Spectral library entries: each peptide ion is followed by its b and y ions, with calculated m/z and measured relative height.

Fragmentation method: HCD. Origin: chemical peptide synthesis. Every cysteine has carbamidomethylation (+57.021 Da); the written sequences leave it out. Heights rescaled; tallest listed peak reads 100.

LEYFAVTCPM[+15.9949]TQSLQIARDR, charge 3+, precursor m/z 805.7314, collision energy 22
846.911	100 [y(14)^2+]
931.964	76 [y(16)^2+]
896.446	69 [y(15)^2+]
1005.498	49 [y(17)^2+]
1087.030	40 [y(18)^2+]
796.388	39 [y(13)^2+]
243.134	32 [b(2)]
716.372	22 [y(12)^2+]
406.197	20 [b(3)]
624.303	13 [b(5)]
723.371	11 [b(6)]
553.266	8 [b(4)]
1151.551	6 [y(19)^2+]
824.419	5 [b(7)]
175.119	4 [y(1)]

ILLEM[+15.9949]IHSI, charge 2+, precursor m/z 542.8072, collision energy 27
858.439	100 [y(7)]
227.175	57 [b(2)]
745.355	35 [y(6)]
971.523	22 [y(8)]
429.723	16 [y(7)^2+]
356.193	14 [y(3)]
616.312	12 [y(5)]
486.265	9 [y(8)^2+]
469.277	4 [y(4)]
340.259	4 [b(3)]
219.134	3 [y(2)]
953.512	2 [b(8)]
477.260	2 [b(8)^2+]
132.102	2 [y(1)]
866.480	1 [b(7)]
373.181	1 [y(6)^2+]
110.071	1 [Imm-H]
729.422	1 [b(6)]
433.744	1 [b(7)^2+]

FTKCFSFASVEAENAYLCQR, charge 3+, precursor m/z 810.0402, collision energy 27
810.393	100 [y(6)]
739.356	48 [y(5)]
576.292	37 [y(4)]
463.208	34 [y(3)]
924.436	32 [y(7)]
1053.478	21 [y(8)]
1124.515	20 [y(9)]
1253.558	15 [y(10)]
1076.487	8 [b(9)]
989.455	7 [b(8)]
845.383	7 [b(15)^2+]
652.803	7 [b(11)^2+]
303.178	7 [y(2)]
771.349	6 [b(6)]
175.119	5 [y(1)]
538.747	5 [b(9)^2+]
684.317	4 [b(5)]
588.281	4 [b(10)^2+]
1175.555	4 [b(10)]
370.181	3 [y(5)^2+]
720.333	3 [y(12)^2+]
1304.598	3 [b(11)]
249.123	2 [b(2)]
527.243	2 [y(8)^2+]
495.231	2 [b(8)^2+]
377.218	2 [b(3)]

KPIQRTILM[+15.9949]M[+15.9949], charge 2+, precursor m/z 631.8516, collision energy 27
166.053	100 [y(1)]
1134.601	94 [y(9)]
549.329	82 [b(9)^2+]
313.089	54 [y(2)]
567.804	54 [y(9)^2+]
950.615	49 [b(8)]
1037.548	49 [y(8)]
924.464	47 [y(7)]
837.531	32 [b(7)]
426.173	31 [y(3)]
226.155	24 [b(2)]
339.239	19 [b(3)]
475.811	17 [b(8)^2+]
796.406	14 [y(6)]
1097.650	10 [b(9)]
724.446	6 [b(6)]
539.257	6 [y(4)]
419.269	6 [b(7)^2+]
467.298	6 [b(4)]
640.304	4 [y(5)]

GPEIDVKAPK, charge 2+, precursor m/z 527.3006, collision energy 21
657.393	100 [y(6)]
284.124	80 [b(3)]
770.477	79 [y(7)]
244.166	63 [y(2)]
315.203	57 [y(3)]
899.520	45 [y(8)]
542.366	42 [y(5)]
810.436	38 [b(8)]
512.235	32 [b(5)]
155.081	31 [b(2)]
498.790	28 [y(9)^2+]
397.208	28 [b(4)]
739.398	25 [b(7)]
611.304	23 [b(6)]
450.263	20 [y(8)^2+]
443.298	15 [y(4)]
147.113	7 [y(1)]
454.248	3 [b(9)^2+]
907.488	3 [b(9)]
385.742	2 [y(7)^2+]